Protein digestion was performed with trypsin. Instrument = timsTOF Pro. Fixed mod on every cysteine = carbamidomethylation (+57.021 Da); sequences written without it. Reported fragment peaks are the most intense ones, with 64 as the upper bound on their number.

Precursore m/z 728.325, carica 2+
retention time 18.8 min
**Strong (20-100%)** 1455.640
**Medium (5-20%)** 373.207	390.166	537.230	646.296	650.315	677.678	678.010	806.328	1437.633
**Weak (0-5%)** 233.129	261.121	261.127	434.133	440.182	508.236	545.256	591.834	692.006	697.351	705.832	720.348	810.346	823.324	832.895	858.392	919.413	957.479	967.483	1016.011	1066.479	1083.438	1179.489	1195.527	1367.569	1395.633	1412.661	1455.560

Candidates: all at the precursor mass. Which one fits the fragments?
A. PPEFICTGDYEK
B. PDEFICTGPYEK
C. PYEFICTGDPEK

Option C: PYEFICTGDPEK. Matches (b and y ions) = 0 for A, 0 for B and 13 for C.

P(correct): 99%
Ions assigned: y3 +PEK (373.207); y5 +GD (545.256); y6 +T (646.296); y7 +C (806.328); y8 +I (919.413); y9 +F (1066.479); y10 +E (1195.527); b2 +PY (261.121); b3 +E (390.166); b4 +F (537.230); b5 +I (650.315); b6 +C (810.346); b9 +TGD (1083.438); a2 (233.129); p (1455.640); internal CTGD (434.133); internal YEF (440.182)